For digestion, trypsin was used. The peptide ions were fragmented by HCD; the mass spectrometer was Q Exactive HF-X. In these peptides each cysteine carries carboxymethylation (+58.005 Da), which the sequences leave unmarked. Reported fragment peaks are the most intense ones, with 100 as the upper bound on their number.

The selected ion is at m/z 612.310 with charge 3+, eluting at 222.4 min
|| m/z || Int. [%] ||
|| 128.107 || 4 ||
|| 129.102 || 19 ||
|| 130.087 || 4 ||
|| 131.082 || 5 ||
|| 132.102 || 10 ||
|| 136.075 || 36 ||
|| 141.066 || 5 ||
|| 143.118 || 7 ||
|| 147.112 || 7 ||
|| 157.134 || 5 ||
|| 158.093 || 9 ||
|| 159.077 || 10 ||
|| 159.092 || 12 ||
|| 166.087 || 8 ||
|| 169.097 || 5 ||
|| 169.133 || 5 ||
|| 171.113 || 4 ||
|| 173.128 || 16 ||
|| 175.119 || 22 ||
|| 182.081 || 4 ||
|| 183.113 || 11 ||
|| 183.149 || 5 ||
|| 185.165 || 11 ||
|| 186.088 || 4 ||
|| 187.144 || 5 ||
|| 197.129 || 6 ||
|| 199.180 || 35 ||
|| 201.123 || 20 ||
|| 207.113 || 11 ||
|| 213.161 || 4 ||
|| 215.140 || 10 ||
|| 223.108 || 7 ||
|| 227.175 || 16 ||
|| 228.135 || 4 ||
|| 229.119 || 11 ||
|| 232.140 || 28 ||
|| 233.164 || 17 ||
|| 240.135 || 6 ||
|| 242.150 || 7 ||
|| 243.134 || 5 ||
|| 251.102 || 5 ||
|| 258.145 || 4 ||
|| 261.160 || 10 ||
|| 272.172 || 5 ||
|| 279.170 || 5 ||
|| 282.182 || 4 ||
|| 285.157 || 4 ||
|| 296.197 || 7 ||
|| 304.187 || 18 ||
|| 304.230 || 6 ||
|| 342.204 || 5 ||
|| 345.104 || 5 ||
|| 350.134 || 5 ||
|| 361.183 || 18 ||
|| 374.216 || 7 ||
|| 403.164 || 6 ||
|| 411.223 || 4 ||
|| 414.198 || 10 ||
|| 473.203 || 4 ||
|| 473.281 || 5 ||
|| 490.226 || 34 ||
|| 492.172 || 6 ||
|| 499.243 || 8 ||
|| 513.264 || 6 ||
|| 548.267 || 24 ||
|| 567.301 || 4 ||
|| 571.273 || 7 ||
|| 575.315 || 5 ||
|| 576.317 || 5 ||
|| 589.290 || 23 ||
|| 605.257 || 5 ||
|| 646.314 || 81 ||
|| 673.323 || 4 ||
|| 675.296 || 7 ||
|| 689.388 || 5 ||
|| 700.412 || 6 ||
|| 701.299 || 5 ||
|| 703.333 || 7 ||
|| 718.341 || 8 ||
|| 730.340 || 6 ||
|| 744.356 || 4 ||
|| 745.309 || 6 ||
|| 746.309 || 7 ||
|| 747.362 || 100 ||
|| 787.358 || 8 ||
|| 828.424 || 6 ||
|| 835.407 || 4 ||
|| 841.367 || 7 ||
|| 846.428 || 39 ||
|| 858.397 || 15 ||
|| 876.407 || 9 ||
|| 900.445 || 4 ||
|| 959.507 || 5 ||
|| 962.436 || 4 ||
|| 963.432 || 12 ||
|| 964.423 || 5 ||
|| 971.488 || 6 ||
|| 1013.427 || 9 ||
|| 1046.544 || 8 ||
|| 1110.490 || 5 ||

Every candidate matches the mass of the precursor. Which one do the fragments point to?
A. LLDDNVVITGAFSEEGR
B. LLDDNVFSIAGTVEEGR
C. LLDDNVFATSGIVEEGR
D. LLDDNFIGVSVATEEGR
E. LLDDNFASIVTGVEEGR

(E)

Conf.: 99%
Peak assignments: y7 = 747.362; y6 = 646.314; y8 = 846.428; a2 = 199.180; y4 = 490.226; y2 = 232.140; y5 = 589.290; y1 = 175.119; int. SI = 201.123; y3 = 361.183; b2 = 227.175; int. SI-CO = 173.128; b8-H2O = 858.397; int. LD = 229.119; int. SI-H2O = 183.113; int. IV-CO = 185.165; int. AS = 159.077; y1-NH3 = 158.093; b8 = 876.407; y10 = 1046.544; b6 = 718.341; b5 = 571.273; b9-H2O = 971.488; y8-H2O = 828.424; int. VTG-H2O = 240.135; y7-NH3 = 730.340; int. DDNF = 492.172; y9 = 959.507; int. AS-H2O = 141.066; int. AS-CO = 131.082; b3 = 342.204; int. DDN = 345.104; int. VTG = 258.145; int. IV = 213.161; y4-NH3 = 473.203